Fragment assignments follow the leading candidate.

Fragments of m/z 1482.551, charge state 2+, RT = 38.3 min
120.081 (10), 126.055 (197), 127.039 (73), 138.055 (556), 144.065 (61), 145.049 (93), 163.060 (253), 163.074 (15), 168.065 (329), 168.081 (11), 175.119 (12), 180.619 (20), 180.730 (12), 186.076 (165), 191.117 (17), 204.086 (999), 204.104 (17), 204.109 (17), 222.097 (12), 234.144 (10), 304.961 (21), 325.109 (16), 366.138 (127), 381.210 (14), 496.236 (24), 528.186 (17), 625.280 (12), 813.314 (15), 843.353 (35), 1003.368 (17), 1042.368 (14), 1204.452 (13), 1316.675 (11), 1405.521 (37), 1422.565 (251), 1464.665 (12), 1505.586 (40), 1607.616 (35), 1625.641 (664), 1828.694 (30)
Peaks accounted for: 234.144 = y2 +SK; 381.210 = y3 +F; 496.236 = y4 +D; 625.280 = y5 +E; 843.353 = y7 +SM; 1003.368 = y8 +C(cam); 1204.452 = y10 +SN; 1042.368 = b9; 191.117 = a2; 138.055 = HexNAc fragment; 144.065 = HexNAc fragment; 168.065 = HexNAc-2H2O; 186.076 = HexNAc-H2O; 204.086 = HexNAc; 366.138 = HexHexNAc; 528.186 = Hex2HexNAc; 813.314 = Y1++; 1422.565 = Y0; 1625.641 = Y1; 1828.694 = Y2; 120.081 = immonium F
Shortlist:
  AFSN(HexNAc2Hex7)C(cam)SMEDFSK isolated at M+1 (prob. 0.90)
Mods: an N-glycan of composition HexNAc2Hex7 on N4 and carbamidomethylation on C5; Intensity explained: 79%; From protein: Disintegrin and metalloproteinase domain-containing protein 2 (Adam2, Q60718); Location: 356-367; Species: Mus musculus; Measured neutral mass: 2963.087 Da (M+1 peak); Order not fixed by the main ion series: A1-F2, S3-N4, S6-M7, S11-K12

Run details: The material is from Mus musculus. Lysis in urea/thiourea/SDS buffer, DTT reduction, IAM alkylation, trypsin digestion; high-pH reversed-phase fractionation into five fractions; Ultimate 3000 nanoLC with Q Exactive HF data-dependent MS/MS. Recorded for this sample: material: male germ cells; time: round spermatids; fraction: fraction 1. The sample was digested using trypsin. The mass spectrometer used was Q Exactive HF, with HCD as the fragmentation method.